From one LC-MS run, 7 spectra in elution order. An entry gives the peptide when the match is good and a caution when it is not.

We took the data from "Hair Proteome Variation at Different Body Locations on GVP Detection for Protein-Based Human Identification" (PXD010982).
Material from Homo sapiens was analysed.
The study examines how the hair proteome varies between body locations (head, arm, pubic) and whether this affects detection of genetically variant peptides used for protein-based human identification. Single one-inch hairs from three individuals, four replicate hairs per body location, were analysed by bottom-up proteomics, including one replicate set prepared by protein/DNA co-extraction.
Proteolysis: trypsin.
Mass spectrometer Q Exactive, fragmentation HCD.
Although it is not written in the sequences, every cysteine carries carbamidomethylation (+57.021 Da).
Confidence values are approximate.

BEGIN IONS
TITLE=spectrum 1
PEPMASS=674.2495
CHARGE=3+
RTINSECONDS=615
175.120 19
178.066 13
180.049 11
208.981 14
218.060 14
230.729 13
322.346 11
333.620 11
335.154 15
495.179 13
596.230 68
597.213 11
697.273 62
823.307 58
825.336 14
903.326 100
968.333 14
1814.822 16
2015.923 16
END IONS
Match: SSCCRPQCCQTTCCR (highly likely)
Bond coverage: 6 of 14 | Protein's organism: Homo sapiens
Ion assignments:
ion	m/z
y1+	175.120
y2+	335.154
y3+	495.179
y4+	596.230
y5+	697.273
y6+	825.336
y7-NH3+	968.333

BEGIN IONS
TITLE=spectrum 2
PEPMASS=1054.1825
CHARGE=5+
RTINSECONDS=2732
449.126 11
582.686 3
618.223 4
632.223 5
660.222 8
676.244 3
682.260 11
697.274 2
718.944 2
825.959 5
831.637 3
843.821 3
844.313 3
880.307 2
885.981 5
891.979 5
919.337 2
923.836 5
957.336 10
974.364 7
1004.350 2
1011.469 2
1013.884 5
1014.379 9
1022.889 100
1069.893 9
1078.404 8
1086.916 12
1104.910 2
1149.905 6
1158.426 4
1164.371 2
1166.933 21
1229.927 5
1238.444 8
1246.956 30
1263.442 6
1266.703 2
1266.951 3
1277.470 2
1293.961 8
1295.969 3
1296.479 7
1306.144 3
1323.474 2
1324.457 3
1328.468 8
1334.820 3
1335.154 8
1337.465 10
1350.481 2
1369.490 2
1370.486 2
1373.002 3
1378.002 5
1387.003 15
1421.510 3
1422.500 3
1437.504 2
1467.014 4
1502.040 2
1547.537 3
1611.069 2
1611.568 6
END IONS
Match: TTCCHPSCCVSSCCRPQCCQSVCCQPTCCRPQCCQTTCCR selected as M+2 (almost certain)
Bond coverage: 21 of 39 | Protein's organism: Homo sapiens
Ion assignments:
ion	m/z
int QCC	449.126
b9++	582.686
b10++	632.223
b5+	660.222
y15+++	682.260
y5+	697.274
y18+++	831.637
y12++	843.821
b7+	844.313
b21+++	891.979
y13++	923.836
b15++	957.336
y14++	974.364
b8+	1004.350
y15-H2O++	1013.884
y15-NH3++	1014.379
y15++	1022.889
b17++	1069.893
y16-NH3++	1078.404
y16++	1086.916
b18++	1149.905
y17-NH3++	1158.426
b9+	1164.371
y17++	1166.933
b19++	1229.927
y18-NH3++	1238.444
y18++	1246.956
b10+	1263.442
b20++	1293.961
y19++	1296.479
b21-H2O++	1328.468
y30+++	1334.820
y30+++ 13C	1335.154
b21++	1337.465
b11+	1350.481
b22-H2O++	1378.002
b22++	1387.003
b12+	1437.504
b23++	1467.014
b25++	1611.069
b25++ 13C	1611.568

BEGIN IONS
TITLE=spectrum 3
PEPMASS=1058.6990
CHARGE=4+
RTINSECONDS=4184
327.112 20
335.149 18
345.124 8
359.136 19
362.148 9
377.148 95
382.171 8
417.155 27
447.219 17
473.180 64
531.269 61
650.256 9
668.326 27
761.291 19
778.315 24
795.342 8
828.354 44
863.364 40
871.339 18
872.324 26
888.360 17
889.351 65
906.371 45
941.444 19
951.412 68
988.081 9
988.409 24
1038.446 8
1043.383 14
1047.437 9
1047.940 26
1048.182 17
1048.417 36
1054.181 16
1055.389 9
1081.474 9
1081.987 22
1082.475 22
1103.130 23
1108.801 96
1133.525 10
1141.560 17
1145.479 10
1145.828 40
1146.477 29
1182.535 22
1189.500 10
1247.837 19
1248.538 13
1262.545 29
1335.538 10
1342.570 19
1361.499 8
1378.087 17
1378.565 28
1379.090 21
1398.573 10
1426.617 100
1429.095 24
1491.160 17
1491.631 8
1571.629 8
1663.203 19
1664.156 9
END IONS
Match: ASSSRCQ(deam)QPSCQPACCTTSCCRPSSSVSLLCHPVCR selected as M+2 (highly likely)
Bond coverage: 16 of 35 | Protein's organism: Homo sapiens
Ion assignments:
ion	m/z
int PSC-H2O	327.112
y2+	335.149
int PSC	345.124
int QPSC	473.180
y4+	531.269
y5+	668.326
b7-NH3+	761.291
b7+	778.315
y6+	828.354
b8-H2O+	888.360
b8-NH3+	889.351
b8+	906.371
y7+	941.444
y24+++	951.412
y26+++	1047.437
y18++	1081.474
y28+++	1108.801
y9+	1141.560
y20++	1182.535
y31+++	1247.837
y21++	1262.545
y22++	1342.570
y23++	1378.087
y24++	1426.617

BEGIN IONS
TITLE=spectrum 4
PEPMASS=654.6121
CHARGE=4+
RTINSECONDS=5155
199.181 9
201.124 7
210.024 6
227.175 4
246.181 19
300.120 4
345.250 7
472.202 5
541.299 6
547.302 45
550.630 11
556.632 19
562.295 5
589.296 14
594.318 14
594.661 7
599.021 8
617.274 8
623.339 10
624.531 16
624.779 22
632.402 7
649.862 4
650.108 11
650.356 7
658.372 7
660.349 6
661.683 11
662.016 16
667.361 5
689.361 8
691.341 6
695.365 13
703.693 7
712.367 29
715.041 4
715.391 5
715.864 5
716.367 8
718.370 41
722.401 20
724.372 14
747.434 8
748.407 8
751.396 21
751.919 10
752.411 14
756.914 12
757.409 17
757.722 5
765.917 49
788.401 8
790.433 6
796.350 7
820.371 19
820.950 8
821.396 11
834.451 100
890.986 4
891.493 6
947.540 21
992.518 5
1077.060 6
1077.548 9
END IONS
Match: RLYEEEIRILQSHISDTSVVVK selected as M+1 (almost certain)
Bond coverage: 14 of 21 | Protein's organism: Homo sapiens
Ion assignments:
ion	m/z
int IL-CO	199.181
int IS	201.124
int IL	227.175
y2+	246.181
y3+	345.250
b13+++	556.632
b4+	562.295
b14+++	594.318
y16+++	599.021
b15+++	623.339
y6+	632.402
p-H2O++++	649.862
p-NH3++++	650.108
y12++	650.356
b10++	658.372
b16+++	661.683
b16+++ 13C	662.016
b5+	691.341
b17+++	695.365
b11++	722.401
b18+++	724.372
y7+	747.434
b12-H2O++	756.914
b19+++	757.409
b12++	765.917
b20+++	790.433
b6+	820.371
y8+	834.451
b14++	890.986
b14++ 13C	891.493
y9+	947.540
b18-H2O++	1077.060
b18-NH3++	1077.548

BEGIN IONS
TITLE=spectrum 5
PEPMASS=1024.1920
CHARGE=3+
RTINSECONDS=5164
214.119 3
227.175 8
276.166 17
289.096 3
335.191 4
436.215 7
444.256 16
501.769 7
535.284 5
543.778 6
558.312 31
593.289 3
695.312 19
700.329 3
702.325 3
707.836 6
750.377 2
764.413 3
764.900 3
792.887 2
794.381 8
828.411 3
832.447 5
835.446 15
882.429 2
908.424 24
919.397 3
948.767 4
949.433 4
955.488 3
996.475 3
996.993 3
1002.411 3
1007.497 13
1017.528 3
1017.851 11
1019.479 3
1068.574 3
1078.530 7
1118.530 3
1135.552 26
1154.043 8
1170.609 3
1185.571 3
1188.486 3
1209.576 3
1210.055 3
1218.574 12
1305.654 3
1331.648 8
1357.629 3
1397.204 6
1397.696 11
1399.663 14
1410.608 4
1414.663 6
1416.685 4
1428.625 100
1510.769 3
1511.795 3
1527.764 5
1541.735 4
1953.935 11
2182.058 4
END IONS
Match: CQLGDRLNVEVDAAPTVDLN(deam)RVLNETR selected as M+2 (more likely than not)
Ion assignments:
ion	m/z
y2+	276.166
b2+	289.096
y7++	444.256
y8++	501.769
y9++	558.312
b10++	593.289
b12++	700.329
y13++	764.413
y15++	835.446
p-NH3+++	1017.851
b10+	1185.571
b25++	1397.204
b25++ 13C	1397.696
b12+	1399.663
y13-NH3+	1510.769
b14+	1541.735
b18+	1953.935
b20+	2182.058

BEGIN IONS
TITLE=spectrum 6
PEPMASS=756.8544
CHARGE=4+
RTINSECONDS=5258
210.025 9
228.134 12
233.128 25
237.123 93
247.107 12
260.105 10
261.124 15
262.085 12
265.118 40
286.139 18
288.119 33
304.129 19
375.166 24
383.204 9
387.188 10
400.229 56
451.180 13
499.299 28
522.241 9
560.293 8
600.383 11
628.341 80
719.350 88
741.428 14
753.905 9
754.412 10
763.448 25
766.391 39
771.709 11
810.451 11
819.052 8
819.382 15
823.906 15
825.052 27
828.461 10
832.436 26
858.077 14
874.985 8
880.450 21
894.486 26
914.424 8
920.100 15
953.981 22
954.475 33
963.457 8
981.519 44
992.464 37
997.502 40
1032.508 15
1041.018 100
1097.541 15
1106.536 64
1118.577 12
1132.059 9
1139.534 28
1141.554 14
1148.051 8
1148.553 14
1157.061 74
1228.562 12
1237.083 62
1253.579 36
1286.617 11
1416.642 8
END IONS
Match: YTGEVCTMSSFLDREQHSMYNLVVR selected as M+2 (almost certain)
Bond coverage: 16 of 24 | Protein's organism: Homo sapiens
Ion assignments:
ion	m/z
int NL	228.134
a2+	237.123
b2-H2O+	247.107
int VC	260.105
int CT	262.085
b2+	265.118
int GEV	286.139
int TGE	288.119
b3-H2O+	304.129
int TGEV	387.188
b4+	451.180
int MYNL	522.241
y5+	600.383
y6+	763.448
y12++	766.391
y19+++	771.709
y13++	823.906
y20+++	825.052
y21+++	858.077
y14++	880.450
y7+	894.486
y23+++	920.100
y15++	953.981
y15++ 13C	954.475
y8+	981.519
y16++	997.502
y17-NH3++	1032.508
y17++	1041.018
y18-H2O++	1097.541
y18++	1106.536
y9+	1118.577
y19-H2O++	1148.051
y19-NH3++	1148.553
y19++	1157.061
y20-NH3++	1228.562
y20++	1237.083
y21++	1286.617

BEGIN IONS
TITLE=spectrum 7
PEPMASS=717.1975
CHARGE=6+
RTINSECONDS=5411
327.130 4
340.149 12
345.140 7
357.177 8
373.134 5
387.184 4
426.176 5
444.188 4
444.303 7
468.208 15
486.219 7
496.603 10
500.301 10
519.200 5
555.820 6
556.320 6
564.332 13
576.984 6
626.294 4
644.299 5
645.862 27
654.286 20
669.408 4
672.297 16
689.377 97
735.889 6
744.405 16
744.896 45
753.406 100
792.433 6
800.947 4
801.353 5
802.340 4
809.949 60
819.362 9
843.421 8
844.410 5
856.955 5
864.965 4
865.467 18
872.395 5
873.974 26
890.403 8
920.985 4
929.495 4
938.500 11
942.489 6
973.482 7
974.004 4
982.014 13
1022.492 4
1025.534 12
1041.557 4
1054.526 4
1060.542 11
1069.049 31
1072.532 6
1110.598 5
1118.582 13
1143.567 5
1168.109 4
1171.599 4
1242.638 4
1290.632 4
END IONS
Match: EVEQWFATQTEELNKQVVSSSEQLQSYQAEIIELRR selected as M+2 (highly likely)
Bond coverage: 18 of 35
Ion assignments:
ion	m/z
int SEQ-H2O	327.130
b3-H2O+	340.149
int SEQ	345.140
int VEQ	357.177
int EQW-H2O	426.176
int EQW	444.188
y3+	444.303
b4-H2O+	468.208
b4+	486.219
y8++	500.301
y9-NH3++	555.820
y4-NH3+	556.320
y9++	564.332
a5+	644.299
y10++	645.862
b5-H2O+	654.286
y5-NH3+	669.408
b5+	672.297
y11++	689.377
y12-H2O++	744.405
y12-NH3++	744.896
y12++	753.406
y13-H2O++	800.947
b6-H2O+	801.353
b6-NH3+	802.340
y13++	809.949
b6+	819.362
y14-H2O++	864.965
y14-NH3++	865.467
b7-H2O+	872.395
y14++	873.974
b7+	890.403
y15-H2O++	929.495
y15++	938.500
y16++	982.014
b17-NH3++	1022.492
y17++	1025.534
y18-NH3++	1060.542
y18++	1069.049
y19++	1118.582
y20++	1168.109